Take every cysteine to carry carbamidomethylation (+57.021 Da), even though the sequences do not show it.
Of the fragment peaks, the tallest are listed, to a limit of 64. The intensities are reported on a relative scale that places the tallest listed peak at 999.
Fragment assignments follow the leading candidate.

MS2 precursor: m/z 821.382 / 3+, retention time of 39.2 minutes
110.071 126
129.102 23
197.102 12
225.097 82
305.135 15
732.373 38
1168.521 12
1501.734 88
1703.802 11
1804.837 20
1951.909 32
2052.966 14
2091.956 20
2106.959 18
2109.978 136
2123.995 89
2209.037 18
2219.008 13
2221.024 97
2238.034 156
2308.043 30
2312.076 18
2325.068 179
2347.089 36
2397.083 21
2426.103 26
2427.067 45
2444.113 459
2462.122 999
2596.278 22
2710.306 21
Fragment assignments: 110.071: H immonium; 197.102: a2; 225.097: b2; 732.373: y6; 1501.734: y12; 1703.802: y14; 1804.837: y15; 1951.909: y16; 2052.966: y17; 2091.956: y18-H2O; 2109.978: y18; 2221.024: y19-NH3; 2238.034: y19; 2308.043: y20-NH3; 2312.076: b20-NH3; 2325.068: y20; 2462.122: precursor
Assignment: HSQGTFTSDYSKYLDSRRAQD (0.90)
Modified residues: none | Calculated mass: 2461.1258 Da | Share of listed intensity explained: 72% | Backbone bonds with an ion: 9 of 20 | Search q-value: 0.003 | Precursor neutral mass: 2461.124 Da | Order not fixed by the main ion series: S8-D9, Y10-D15, S16-D21

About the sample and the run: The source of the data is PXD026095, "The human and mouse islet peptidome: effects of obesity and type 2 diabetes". Organisms in this study: Homo sapiens and Mus musculus. Data were acquired on peptides that had not been treated with a protease. The instrument used was Q Exactive.